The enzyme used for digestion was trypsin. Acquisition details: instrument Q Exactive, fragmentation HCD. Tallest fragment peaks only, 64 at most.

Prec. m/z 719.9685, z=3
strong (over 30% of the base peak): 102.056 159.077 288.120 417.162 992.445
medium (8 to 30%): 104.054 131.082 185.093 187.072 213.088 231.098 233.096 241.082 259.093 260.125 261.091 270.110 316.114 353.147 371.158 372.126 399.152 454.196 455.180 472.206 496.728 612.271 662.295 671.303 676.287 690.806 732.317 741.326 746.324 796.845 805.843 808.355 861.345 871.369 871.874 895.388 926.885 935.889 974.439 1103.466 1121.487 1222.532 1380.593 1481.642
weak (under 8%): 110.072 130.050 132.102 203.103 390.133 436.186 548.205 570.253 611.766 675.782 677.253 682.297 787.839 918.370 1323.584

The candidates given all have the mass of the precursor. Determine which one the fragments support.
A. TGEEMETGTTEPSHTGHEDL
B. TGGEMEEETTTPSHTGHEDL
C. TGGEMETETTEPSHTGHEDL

Option A. Matched b and y ions per candidate: 24 for A, 8 for B and 13 for C.

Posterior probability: 99%
Fragment ions:
m/z 132.102: y1
m/z 570.253: y5
m/z 671.303: y6
m/z 808.355: y7
m/z 895.388: y8
m/z 992.445: y9
m/z 496.728: y9^2
m/z 1121.487: y10
m/z 1222.532: y11
m/z 611.766: y11^2
m/z 1323.584: y12
m/z 662.295: y12^2
m/z 1380.593: y13
m/z 690.806: y13^2
m/z 1481.642: y14
m/z 741.326: y14^2
m/z 805.843: y15^2
m/z 871.369: y16^2
m/z 935.889: y17^2
m/z 159.077: b2
m/z 288.120: b3
m/z 417.162: b4
m/z 548.205: b5
m/z 677.253: b6
m/z 974.439: y9-H2O
m/z 1103.466: y10-H2O
m/z 732.317: y14-H2O^2
m/z 796.845: y15-H2O^2
m/z 926.885: y17-H2O^2
m/z 270.110: b3-H2O
m/z 399.152: b4-H2O
m/z 131.082: a2
m/z 260.125: a3
m/z 185.093: internal-PS
m/z 187.072: internal-GE
m/z 203.103: internal-TT
m/z 213.088: internal-ET-H2O
m/z 231.098: internal-ET
m/z 233.096: internal-EM-CO
m/z 241.082: internal-EE-H2O
m/z 259.093: internal-EE
m/z 261.091: internal-EM
m/z 316.114: internal-GEE
m/z 372.126: internal-EEM-H2O
m/z 390.133: internal-EEM
m/z 102.056: E immonium
m/z 104.054: M immonium
m/z 110.072: H immonium
m/z 612.271: y11^2 iso1
m/z 871.874: y16^2 iso1